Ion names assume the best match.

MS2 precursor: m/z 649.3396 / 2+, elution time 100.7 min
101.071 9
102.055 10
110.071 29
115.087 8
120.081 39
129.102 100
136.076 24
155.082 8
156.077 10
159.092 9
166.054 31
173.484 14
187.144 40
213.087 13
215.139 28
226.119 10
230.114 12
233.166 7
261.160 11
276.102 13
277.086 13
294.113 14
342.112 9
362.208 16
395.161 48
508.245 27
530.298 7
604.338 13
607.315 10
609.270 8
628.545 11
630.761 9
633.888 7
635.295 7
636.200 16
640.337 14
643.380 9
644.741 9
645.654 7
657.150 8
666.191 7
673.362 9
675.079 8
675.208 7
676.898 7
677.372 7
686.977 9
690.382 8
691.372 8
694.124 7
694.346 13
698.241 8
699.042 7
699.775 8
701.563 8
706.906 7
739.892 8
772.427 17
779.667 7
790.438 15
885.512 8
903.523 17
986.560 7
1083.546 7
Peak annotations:
ion	m/z
y1 +M[Oxidation]	166.054
y2 +Q	294.113
y3 +T	395.161
y4 +I	508.245
y5 +V	607.315
y6 +S	694.346
y9 +FLE	1083.546
b2 +TL	215.139
b3 +F	362.208
b5 +LE	604.338
b6 +S	691.372
b7 +V	790.438
b8 +I	903.523
y2-CH4SO	230.114
y2-H2O	276.102
y2-NH3	277.086
b6-H2O	673.362
b7-H2O	772.427
b8-H2O	885.512
b9-H2O	986.560
a2	187.144
precursor-H2O++	640.337
internal-LF-CO	233.166
internal-LF	261.160
imm(Q)	101.071
imm(E)	102.055
imm(F)	120.081
Top candidate: TLFLESVITQM[Oxidation] [confident, 99%]
Mods: oxidation on M11; Formula: C58H96N12O19S; Calculated monoisotopic mass: 1296.6635 Da; Intensity explained: 51%; Source protein: Exportin-5 (XPO5, Q9HAV4); Residues whose order the peaks leave open: T1-L2, L4-E5

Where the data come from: The sample was prepared from Homo sapiens. Sample details: run type: fraction series; strain: SK-N-MC expressing HLA-A*02:01; material: cells; health: Ewing sarcoma; treatment: interferon gamma; dose: 100 IU/mL; time: 24 h; extract: HLA class I peptides (bb7.2 immunoprecipitation); fraction: 10. The peptides went into the measurement without being digested by a protease. The spectra come from Orbitrap Fusion, and fragmentation was by HCD.